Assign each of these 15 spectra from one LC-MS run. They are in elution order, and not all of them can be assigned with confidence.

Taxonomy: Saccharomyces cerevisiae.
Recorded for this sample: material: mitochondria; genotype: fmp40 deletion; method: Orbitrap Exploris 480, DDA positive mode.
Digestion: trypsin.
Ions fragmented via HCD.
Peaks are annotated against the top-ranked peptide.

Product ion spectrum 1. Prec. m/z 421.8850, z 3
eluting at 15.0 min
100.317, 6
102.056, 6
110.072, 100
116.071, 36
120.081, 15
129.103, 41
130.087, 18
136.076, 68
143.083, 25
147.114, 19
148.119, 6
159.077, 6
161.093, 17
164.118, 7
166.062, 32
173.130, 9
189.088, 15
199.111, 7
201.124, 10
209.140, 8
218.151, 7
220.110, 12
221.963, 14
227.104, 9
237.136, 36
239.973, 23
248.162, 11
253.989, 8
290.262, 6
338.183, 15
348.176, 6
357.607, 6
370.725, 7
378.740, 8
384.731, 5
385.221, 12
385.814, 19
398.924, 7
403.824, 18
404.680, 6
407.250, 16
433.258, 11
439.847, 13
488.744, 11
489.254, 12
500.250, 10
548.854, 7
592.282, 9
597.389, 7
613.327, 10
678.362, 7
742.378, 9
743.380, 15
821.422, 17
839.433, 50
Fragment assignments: 102.06 immonium E | 110.07 immonium H | 116.07 y2-NH3²⁺ | 129.10 y1-H2O | 130.09 y1-NH3 | 147.11 y1 | 161.09 a2 | 189.09 b2 | 248.16 y2 | 338.18 int. TVH | 385.22 y3 | 500.25 y4 | 742.38 y6 | 821.42 y7-H2O | 839.43 y7
Best match: STVHPEIDHTK
How sure: 99%
Explained intensity: 42% | Organism: Saccharomyces cerevisiae | Measured neutral mass: 1262.633 Da

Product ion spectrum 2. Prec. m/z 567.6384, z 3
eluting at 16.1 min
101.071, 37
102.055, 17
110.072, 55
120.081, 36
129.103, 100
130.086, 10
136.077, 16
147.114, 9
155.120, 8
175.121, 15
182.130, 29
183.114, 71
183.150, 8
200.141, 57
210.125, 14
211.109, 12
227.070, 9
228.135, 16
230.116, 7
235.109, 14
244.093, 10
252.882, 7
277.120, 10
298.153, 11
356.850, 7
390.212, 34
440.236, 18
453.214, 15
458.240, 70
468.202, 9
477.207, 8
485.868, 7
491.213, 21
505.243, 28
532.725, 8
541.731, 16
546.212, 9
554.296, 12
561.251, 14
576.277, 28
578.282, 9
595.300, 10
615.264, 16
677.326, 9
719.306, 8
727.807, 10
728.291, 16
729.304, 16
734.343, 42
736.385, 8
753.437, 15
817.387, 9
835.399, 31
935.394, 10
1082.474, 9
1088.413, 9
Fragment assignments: 101.07 immonium Q | 175.12 y1 | 182.13 b2-H2O | 183.11 b2-NH3 | 200.14 b2 | 230.12 int. GTA | 390.21 y3 | 505.24 y4 | 554.30 int. PLTQN | 576.28 y5 | 677.33 y6 | 734.34 y7 | 753.44 b7 | 817.39 y8-H2O | 835.40 y8
Best match: AKPLTQNITGTAN(deam)TNR
How sure: 95%
Explained intensity: 39% | Organism: Saccharomyces cerevisiae | Measured neutral mass: 1699.893 Da

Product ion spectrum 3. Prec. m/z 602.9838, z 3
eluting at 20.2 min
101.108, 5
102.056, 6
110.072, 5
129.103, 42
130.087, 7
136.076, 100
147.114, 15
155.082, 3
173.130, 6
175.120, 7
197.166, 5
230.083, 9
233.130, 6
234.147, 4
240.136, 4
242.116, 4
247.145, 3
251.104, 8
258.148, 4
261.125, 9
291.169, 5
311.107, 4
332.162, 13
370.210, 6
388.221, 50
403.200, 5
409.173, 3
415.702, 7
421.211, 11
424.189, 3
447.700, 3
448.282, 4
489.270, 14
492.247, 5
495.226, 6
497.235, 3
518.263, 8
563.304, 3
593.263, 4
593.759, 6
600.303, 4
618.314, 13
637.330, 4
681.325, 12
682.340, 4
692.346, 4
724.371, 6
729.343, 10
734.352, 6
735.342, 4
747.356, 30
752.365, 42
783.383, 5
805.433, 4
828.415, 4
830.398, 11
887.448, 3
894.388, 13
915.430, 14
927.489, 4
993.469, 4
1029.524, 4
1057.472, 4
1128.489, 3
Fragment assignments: 101.11 a1 | 102.06 immonium E | 110.07 immonium H | 129.10 y1-H2O | 130.09 y1-NH3 | 136.08 immonium Y | 147.11 y1 | 409.17 int. SSYA | 448.28 y4 | 563.30 y5 | 692.35 y6 | 783.38 y14²⁺ | 805.43 y7 | 1029.52 y9
Best match: KLSSYAQSHLEN(deam)TSIK
How sure: 85%
Could also be: anything else, 15%
Explained intensity: 33% | Organism: Saccharomyces cerevisiae | Measured neutral mass: 1805.930 Da

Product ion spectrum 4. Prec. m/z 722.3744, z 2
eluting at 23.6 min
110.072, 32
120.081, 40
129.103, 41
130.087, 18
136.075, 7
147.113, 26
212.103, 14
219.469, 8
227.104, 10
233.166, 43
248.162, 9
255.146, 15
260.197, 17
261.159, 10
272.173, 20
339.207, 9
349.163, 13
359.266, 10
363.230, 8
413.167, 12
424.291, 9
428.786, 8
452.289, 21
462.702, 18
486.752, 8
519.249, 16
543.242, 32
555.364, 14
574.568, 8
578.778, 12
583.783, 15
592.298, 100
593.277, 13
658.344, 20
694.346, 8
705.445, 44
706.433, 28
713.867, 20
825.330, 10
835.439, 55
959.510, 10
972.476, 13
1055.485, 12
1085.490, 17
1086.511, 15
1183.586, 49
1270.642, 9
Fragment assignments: 110.07 immonium H | 120.08 immonium F | 129.10 y1-H2O | 130.09 y1-NH3 | 147.11 y1 | 212.10 int. PN | 233.17 a2 | 260.20 y2 | 261.16 b2 | 349.16 int. PNH | 359.27 y3 | 486.75 y9²⁺ | 543.24 b10²⁺ | 583.78 y11-NH3²⁺ | 592.30 y11²⁺ | 713.87 p-NH3²⁺ | 835.44 y8 | 972.48 y9 | 1085.49 b10 | 1086.51 y10 | 1183.59 y11
Best match: FLPNHPGGQDVIK and a sodium ion in place of a proton (+21.982 Da), position not fixed by the fragments
How sure: 90%
Organism: Saccharomyces cerevisiae | Measured neutral mass: 1442.734 Da

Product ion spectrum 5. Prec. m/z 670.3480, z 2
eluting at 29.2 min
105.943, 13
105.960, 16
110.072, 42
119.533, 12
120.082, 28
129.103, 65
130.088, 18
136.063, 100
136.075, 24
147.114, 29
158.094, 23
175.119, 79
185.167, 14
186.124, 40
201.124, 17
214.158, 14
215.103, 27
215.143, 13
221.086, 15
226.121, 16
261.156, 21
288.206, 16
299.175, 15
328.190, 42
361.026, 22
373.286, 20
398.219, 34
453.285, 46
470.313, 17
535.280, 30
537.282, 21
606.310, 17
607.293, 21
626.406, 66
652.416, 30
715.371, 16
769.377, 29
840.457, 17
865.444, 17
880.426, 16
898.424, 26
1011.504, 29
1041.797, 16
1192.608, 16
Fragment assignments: 110.07 immonium H | 129.10 y1-H2O | 130.09 y1-NH3 | 136.08 immonium Y | 147.11 y1 | 215.10 b2 | 261.16 y2 | 328.19 b3 | 398.22 y3 | 535.28 y4 | 606.31 y5 | 715.37 b6-H2O | 769.38 y6 | 880.43 y7-H2O | 898.42 y7 | 1011.50 y8
Best match: VDLLEYAHHNK selected as M+1
How sure: 99%
Explained intensity: 39% | Organism: Saccharomyces cerevisiae | Measured neutral mass: 1338.681 Da (M+1 peak)

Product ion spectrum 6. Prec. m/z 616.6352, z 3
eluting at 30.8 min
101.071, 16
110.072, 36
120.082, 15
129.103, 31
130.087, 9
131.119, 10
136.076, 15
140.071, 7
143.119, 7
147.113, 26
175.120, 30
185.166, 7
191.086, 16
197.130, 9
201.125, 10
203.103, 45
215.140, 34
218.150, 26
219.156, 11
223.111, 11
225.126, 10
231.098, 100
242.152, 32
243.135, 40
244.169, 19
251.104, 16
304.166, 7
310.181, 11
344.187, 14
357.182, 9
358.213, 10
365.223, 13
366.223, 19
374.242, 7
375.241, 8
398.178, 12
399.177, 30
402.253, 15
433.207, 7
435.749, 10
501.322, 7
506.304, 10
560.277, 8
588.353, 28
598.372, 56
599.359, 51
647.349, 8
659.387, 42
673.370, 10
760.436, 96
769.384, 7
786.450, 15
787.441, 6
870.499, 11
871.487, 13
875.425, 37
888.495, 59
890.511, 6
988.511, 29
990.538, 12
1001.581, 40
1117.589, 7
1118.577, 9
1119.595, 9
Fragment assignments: 110.07 immonium H | 129.10 y1-H2O | 130.09 y1-NH3 | 136.08 immonium Y | 147.11 y1 | 191.09 a2 | 310.18 y2 | 506.30 y4 | 990.54 y8 | 1119.60 y9
Best match: M(ox)AGSDIHEALHYPVYK selected as M+1
How sure: 55%
Could also be: anything else, 45%
Measured neutral mass: 1846.884 Da (M+1 peak)

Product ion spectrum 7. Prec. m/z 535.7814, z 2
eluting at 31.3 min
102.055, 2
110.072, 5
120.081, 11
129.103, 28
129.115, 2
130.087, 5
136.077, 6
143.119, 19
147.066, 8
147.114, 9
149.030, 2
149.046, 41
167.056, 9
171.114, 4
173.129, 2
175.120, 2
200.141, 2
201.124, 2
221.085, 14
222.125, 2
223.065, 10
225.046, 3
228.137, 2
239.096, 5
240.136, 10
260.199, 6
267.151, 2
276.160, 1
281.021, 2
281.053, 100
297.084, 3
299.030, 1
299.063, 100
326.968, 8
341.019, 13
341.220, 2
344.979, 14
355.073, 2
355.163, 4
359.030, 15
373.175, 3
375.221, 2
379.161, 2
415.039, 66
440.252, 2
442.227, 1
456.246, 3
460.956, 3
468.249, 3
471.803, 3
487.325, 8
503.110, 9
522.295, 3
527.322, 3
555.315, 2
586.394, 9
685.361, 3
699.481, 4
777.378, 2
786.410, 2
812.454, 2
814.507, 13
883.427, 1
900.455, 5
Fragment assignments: 102.06 immonium E | 120.08 immonium F | 129.10 y1-H2O | 130.09 y1-NH3 | 136.08 immonium Y | 143.12 a2 | 147.11 y1 | 171.11 b2 | 267.15 b3-H2O | 276.16 y2 | 375.22 y3 | 522.30 y4 | 685.36 y5 | 786.41 y6 | 883.43 y7-NH3 | 900.46 y7
Best match: AVNTYFVEK
How sure: 90%
Explained intensity: 16% | Organism: Saccharomyces cerevisiae | Measured neutral mass: 1069.548 Da

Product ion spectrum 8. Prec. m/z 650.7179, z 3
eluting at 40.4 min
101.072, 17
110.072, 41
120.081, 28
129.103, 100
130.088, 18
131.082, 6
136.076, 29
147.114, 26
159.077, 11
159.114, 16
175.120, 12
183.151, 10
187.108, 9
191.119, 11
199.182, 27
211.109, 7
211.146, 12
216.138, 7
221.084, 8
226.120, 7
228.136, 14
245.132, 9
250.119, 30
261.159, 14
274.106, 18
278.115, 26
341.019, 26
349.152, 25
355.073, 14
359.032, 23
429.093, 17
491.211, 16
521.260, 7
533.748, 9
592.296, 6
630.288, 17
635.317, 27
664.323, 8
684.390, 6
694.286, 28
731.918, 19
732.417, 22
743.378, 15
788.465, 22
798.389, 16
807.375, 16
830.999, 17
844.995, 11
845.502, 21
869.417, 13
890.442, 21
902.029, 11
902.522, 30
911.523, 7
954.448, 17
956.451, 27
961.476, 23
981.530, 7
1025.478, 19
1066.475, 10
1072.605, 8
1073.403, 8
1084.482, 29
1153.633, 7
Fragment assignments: 129.10 y1-H2O | 130.09 y1-NH3 | 131.08 y2²⁺ | 147.11 y1 | 261.16 y2 | 731.92 b13²⁺ | 732.42 b13²⁺+i | 788.47 b14²⁺ | 845.00 b15²⁺ | 845.50 b15²⁺+i | 902.03 b16²⁺ | 902.52 b16²⁺+i
Best match: NTTRPIINAPIRDIINK selected as M+1
How sure: 65%
Could also be: anything else, 35%
Measured neutral mass: 1949.132 Da (M+1 peak)

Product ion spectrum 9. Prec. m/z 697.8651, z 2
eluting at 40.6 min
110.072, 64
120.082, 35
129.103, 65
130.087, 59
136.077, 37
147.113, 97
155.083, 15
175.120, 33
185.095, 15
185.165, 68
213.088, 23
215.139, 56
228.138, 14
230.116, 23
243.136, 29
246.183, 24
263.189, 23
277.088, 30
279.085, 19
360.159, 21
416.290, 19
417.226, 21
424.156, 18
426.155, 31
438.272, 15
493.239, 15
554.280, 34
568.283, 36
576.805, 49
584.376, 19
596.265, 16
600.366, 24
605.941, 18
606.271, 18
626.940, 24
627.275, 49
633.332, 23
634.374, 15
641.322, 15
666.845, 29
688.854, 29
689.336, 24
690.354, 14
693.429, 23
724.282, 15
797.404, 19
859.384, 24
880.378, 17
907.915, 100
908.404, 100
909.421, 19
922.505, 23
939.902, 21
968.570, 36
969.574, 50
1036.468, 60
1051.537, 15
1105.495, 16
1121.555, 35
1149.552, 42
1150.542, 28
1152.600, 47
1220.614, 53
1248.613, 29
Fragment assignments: 129.10 y1-H2O | 130.09 y1-NH3 | 147.11 y1 | 215.14 a2 | 243.14 b2 | 246.18 y2 | 416.29 y4 | 568.28 y11-NH3²⁺ | 576.81 y11²⁺ | 641.32 y12²⁺ | 688.85 p-H2O²⁺ | 724.28 b6 | 880.38 b8 | 922.51 y9 | 1036.47 b10 | 1051.54 y10 | 1121.56 a11 | 1149.55 b11 | 1152.60 y11 | 1248.61 b12
Best match: LETENDGVVGLVK with a sodium ion in place of a proton (+21.982 Da); the site is not settled
How sure: 90%
Organism: Saccharomyces cerevisiae | Measured neutral mass: 1393.716 Da

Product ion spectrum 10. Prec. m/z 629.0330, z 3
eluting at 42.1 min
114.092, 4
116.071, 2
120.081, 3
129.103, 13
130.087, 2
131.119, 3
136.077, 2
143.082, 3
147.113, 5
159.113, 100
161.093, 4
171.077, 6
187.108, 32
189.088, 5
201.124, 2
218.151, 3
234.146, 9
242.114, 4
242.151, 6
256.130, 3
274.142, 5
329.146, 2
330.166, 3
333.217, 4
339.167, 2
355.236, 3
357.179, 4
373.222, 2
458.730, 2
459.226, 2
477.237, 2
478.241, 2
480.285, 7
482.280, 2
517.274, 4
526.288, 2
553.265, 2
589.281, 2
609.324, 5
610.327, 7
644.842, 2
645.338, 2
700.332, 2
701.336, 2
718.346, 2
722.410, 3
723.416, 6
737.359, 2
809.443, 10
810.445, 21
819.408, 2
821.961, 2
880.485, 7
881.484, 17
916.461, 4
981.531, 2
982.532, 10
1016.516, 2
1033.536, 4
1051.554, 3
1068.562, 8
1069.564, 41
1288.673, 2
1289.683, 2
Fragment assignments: 120.08 immonium F | 129.10 y1-H2O | 130.09 y1-NH3 | 147.11 y1 | 201.12 y2-NH3 | 218.15 y2 | 242.15 b2 | 355.24 b3 | 458.73 y8²⁺ | 644.84 y11²⁺ | 645.34 y11²⁺+i | 819.41 y7 | 916.46 y8 | 1288.67 y11 | 1289.68 y11+i
Best match: LQLLKPFKPWDGKDAK selected as M+1
How sure: 90%
Explained intensity: 12% | Organism: Saccharomyces cerevisiae | Measured neutral mass: 1884.077 Da (M+1 peak)

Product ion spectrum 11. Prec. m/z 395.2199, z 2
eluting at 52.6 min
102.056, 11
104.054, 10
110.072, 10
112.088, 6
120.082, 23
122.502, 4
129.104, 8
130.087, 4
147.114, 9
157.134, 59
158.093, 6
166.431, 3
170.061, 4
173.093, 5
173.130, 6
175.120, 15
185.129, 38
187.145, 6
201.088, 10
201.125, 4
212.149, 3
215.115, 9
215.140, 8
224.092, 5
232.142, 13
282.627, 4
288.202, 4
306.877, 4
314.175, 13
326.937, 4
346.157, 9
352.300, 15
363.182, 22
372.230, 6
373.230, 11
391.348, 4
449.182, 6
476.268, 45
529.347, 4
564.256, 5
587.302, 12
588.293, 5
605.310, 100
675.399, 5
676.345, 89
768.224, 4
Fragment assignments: 102.06 immonium E | 104.05 immonium M | 112.09 immonium R-NH3 | 157.13 a2 | 158.09 y1-NH3 | 173.09 int. AE-CO | 175.12 y1 | 185.13 b2 | 201.09 int. AE | 215.12 y2-NH3 | 232.14 y2 | 314.18 b3 | 346.16 y3-NH3 | 363.18 y3 | 476.27 y4 | 587.30 y5-H2O | 605.31 y5 | 676.35 y6
Best match: LAELMGR
How sure: 99%
Explained intensity: 73% | Organism: Saccharomyces cerevisiae | Measured neutral mass: 788.425 Da

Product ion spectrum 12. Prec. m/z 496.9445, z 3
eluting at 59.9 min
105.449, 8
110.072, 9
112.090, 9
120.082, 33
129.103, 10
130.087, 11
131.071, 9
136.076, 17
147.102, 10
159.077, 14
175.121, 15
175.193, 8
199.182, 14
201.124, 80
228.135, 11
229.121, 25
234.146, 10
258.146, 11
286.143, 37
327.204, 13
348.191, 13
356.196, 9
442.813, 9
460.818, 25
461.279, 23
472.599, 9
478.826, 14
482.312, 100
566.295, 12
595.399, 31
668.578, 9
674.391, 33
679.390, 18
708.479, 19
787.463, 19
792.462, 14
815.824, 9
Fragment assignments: 129.10 y1-H2O | 130.09 y1-NH3 | 201.12 a2 | 229.12 b2 | 234.15 y2 | 327.20 int. INV | 348.19 y3 | 461.28 y4 | 674.39 y6 | 787.46 y7
Best match: DLVSNTAINVLNSK selected as M+1
How sure: 90%
Explained intensity: 33% | Organism: Saccharomyces cerevisiae | Measured neutral mass: 1487.812 Da (M+1 peak)

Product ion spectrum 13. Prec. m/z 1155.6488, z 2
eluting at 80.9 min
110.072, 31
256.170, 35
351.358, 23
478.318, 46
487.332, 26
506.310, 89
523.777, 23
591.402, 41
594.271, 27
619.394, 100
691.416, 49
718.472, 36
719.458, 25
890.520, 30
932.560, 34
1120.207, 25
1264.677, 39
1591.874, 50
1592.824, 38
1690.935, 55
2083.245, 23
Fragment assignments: 110.07 immonium H | 256.17 b3 | 478.32 a5 | 487.33 y5 | 506.31 b5 | 523.78 b11-H2O²⁺ | 591.40 a6 | 619.39 b6 | 691.42 y7 | 718.47 b7 | 890.52 b9 | 932.56 y9 | 1264.68 b13 | 1591.87 y16 | 1690.94 y17
Best match: VVGLHIVGDSSAEILQGFGVAIK selected as M+1
How sure: 90%
Explained intensity: 81% | Organism: Saccharomyces cerevisiae | Measured neutral mass: 2309.283 Da (M+1 peak)

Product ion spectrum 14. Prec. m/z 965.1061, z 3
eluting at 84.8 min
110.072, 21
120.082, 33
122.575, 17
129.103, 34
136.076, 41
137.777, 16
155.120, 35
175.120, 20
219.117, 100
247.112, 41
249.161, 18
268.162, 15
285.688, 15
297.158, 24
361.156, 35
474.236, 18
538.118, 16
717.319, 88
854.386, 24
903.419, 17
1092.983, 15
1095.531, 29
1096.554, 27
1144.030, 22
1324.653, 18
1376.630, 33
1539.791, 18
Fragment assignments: 110.07 immonium H | 120.08 immonium F | 129.10 y1-H2O | 219.12 a2 | 247.11 b2 | 297.16 b3-CH4SO | 361.16 b3 | 474.24 b4 | 717.32 y6 | 854.39 y7
Best match: M(ox)VNLDDTANGQDLLNFFNHPGDWDK selected as M+1
How sure: 50%
Could also be: M(ox)VNLDDTAN(deam)GQDLLNFFNHPGDWDK, 5%; anything else, 45%
Measured neutral mass: 2892.296 Da (M+1 peak)

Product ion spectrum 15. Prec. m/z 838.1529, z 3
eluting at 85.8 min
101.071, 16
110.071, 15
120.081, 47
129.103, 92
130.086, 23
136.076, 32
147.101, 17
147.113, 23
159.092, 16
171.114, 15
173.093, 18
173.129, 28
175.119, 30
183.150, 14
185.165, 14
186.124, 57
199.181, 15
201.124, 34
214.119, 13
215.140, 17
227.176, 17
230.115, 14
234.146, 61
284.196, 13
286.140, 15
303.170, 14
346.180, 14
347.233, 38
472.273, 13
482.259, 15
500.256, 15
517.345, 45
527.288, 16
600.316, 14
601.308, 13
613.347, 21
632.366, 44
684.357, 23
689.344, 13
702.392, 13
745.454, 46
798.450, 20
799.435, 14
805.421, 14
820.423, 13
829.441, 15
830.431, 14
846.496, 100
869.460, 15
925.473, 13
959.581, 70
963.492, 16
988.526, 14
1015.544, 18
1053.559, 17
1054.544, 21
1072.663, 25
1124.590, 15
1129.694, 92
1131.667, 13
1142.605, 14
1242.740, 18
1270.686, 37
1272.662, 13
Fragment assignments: 129.10 y1-H2O | 130.09 y1-NH3 | 147.11 y1 | 171.11 int. LG | 173.09 int. AT | 173.13 int. TV-CO | 186.12 b2 | 199.18 int. LL-CO | 201.12 int. TV | 215.14 int. LT | 227.18 int. LL | 230.12 int. TAG | 234.15 y2 | 284.20 int. VLA | 286.14 int. LDG | 347.23 y3 | 527.29 b11-H2O²⁺ | 600.32 b13²⁺ | 632.37 y6 | 745.45 y7 | 798.45 b8 | 846.50 y8 | 869.46 b9 | 959.58 y9 | 1053.56 b11-H2O | 1054.54 b11-NH3 | 1072.66 y10 | 1124.59 b12-H2O | 1129.69 y11 | 1142.61 b12 | 1270.69 b14
Best match: GKPN(deam)STVLATTAGALGLLTLDGIISK
How sure: 90%
Explained intensity: 63% | Organism: Saccharomyces cerevisiae | Measured neutral mass: 2511.437 Da